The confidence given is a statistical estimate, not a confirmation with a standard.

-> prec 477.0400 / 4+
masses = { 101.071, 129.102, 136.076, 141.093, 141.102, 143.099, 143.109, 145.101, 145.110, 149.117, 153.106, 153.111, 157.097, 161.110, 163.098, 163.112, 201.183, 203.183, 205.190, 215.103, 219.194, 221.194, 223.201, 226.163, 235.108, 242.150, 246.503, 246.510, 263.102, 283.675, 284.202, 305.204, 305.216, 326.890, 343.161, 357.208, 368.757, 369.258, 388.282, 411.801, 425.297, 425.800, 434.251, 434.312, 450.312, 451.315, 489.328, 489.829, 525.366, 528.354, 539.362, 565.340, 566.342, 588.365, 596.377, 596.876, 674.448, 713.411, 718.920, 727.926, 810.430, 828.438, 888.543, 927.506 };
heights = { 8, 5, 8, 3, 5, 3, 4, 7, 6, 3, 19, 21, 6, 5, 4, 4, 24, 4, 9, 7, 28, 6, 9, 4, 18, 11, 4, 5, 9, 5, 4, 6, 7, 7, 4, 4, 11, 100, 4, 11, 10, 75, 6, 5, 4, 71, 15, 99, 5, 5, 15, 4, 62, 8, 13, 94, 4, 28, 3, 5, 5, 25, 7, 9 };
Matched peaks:
101.071,imm. Q
215.103,int. VD
226.163,y1(2+)
235.108,int. DF-28
242.150,int. LQ
263.102,int. DF
283.675,y2(2+)
305.216,cleaved tag
343.161,int. QVD
357.208,y3(2+)
369.258,b1(2+)
425.800,b2(2+)
451.315,y1
489.829,b3(2+)
539.362,b4(2+)
566.342,y2
588.365,b5-17(2+)
596.876,b5(2+)
713.411,y3
718.920,b7-18(2+)
727.926,b7(2+)
810.430,y4-18
828.438,y4
927.506,y5
Match: (itraq8)-K(itraq8)LQVDFDK(itraq8) (confident)
Molecular formula: C66[13C]21H145N20[15N]3O23
Theoretical neutral mass: 1904.1499 Da
Precursor mass error: -10.0 ppm
Share of listed intensity explained: 68%
Backbone bonds with an ion: 7 of 7
Neutral mass: 1904.131 Da
Residues the ladder does not order: none

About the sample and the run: The origin of the sample is Phaeodactylum tricornutum. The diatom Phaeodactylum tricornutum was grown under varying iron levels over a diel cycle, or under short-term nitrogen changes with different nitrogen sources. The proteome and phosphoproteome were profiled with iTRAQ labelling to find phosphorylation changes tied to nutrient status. Experimental condition: material: cells; fraction: fraction 1. Acquisition was done on LTQ Orbitrap Velos.